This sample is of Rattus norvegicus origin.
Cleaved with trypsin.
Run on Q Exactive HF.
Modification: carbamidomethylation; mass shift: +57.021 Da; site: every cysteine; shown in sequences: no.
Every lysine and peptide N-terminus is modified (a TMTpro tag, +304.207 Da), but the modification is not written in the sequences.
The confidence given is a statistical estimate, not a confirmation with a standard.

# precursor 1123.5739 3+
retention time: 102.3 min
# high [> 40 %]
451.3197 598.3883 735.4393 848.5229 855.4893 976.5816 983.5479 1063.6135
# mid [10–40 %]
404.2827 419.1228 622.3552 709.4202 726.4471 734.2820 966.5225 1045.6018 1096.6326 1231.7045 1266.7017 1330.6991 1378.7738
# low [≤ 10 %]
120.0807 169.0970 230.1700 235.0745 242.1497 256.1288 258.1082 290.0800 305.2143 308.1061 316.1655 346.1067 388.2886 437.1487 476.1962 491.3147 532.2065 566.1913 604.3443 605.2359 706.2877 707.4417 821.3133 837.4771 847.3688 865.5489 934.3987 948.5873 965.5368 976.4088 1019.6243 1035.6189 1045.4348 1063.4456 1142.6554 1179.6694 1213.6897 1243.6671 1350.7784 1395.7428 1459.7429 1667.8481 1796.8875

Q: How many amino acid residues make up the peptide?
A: 23 amino acid residues.

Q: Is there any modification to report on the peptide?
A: Yes. The peptide carries the following: oxidation on M17.

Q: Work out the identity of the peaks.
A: 451.3197 [y1+ +K] | 598.3883 [y2+ +F] | 726.4471 [y3+ +Q] | 855.4893 [y4+ +E] | 983.5479 [y5+ +Q] | 1096.6326 [y6+ +I] | 1243.6671 [y7+ +M[+15.9949]] | 1330.6991 [y8+ +S] | 1459.7429 [y9+ +E] | 404.2827 [b1+ +V] | 491.3147 [b2+ +S] | 622.3552 [b3+ +M] | 735.4393 [b4+ +I] | 848.5229 [b5+ +L] | 976.5816 [b6+ +Q] | 1063.6135 [b7+ +S] | 1231.7045 [b9+ +PA] | 1378.7738 [b10+ +F] | 1667.8481 [b12+ +CE] | 1796.8875 [b13+ +E] | 709.4202 [y3-NH3+] | 837.4771 [y4-H2O+] | 965.5368 [y5-H2O+] | 966.5225 [y5-NH3+] | 1179.6694 [y7-CH4SO+] | 1266.7017 [y8-CH4SO+] | 1395.7428 [y9-CH4SO+] | 604.3443 [b3-H2O+] | 1045.6018 [b7-H2O+] | 1142.6554 [b8-H2O+] | 1213.6897 [b9-H2O+] | 707.4417 [a4+] | 948.5873 [a6+] | 1035.6189 [a7+] | 1350.7784 [a10+] | 169.0970 [PA internal] | 235.0745 [SM[+15.9949] internal] | 242.1497 [LQ internal] | 256.1288 [SPA internal] | 258.1082 [QE internal] | 290.0800 [CE internal] | 308.1061 [FC internal] | 316.1655 [PAF internal] | 419.1228 [CEE internal] | 437.1487 [FCE internal] | 476.1962 [PAFC internal] | 532.2065 [CEEL internal] | 566.1913 [FCEE internal] | 605.2359 [PAFCE internal] | 734.2820 [PAFCEE internal] | 120.0807 [imm F] | 305.2143 [whole tag]

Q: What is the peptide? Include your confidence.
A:
* VSMILQSPAFCEELESM[+15.9949]IQEQFK	99%

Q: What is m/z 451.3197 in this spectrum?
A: The annotation at m/z 451.3197 is y1+, which stands for the last residue (K), charge 1+.

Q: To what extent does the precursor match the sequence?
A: The computed m/z is 1123.5739; the error is therefore 0.0 ppm.